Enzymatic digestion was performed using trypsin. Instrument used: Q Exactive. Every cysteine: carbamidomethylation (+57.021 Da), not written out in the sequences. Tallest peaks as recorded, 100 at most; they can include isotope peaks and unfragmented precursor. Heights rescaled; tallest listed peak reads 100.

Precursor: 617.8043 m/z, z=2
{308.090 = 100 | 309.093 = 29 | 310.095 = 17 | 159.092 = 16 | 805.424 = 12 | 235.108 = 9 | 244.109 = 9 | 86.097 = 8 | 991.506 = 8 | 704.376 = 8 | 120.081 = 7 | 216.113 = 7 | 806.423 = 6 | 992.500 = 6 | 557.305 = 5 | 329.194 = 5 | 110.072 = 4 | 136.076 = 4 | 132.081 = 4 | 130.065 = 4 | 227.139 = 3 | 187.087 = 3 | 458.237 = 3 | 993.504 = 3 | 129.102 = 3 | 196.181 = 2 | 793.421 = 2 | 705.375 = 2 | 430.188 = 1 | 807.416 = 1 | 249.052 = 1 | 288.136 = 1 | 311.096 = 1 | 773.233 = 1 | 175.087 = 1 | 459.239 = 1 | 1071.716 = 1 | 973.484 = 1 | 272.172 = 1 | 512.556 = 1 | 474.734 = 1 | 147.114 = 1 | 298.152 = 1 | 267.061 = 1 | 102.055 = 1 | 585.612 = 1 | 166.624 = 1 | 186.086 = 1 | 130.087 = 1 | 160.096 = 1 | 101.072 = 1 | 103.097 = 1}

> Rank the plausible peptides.
GWWTFVEGPR (secure, 99%)

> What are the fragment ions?
272.17: y2+ | 329.19: y3+ | 458.24: y4+ | 557.31: y5+ | 704.38: y6+ | 805.42: y7+ | 991.51: y8+ | 244.11: b2+ | 430.19: b3+ | 973.48: y8-H2O+ | 216.11: a2+ | 102.06: immonium E | 120.08: immonium F | 159.09: immonium W | 160.10: immonium W isotope | 459.24: y4+ isotope | 705.38: y6+ isotope | 806.42: y7+ isotope | 992.50: y8+ isotope | 993.50: y8+ 2nd isotope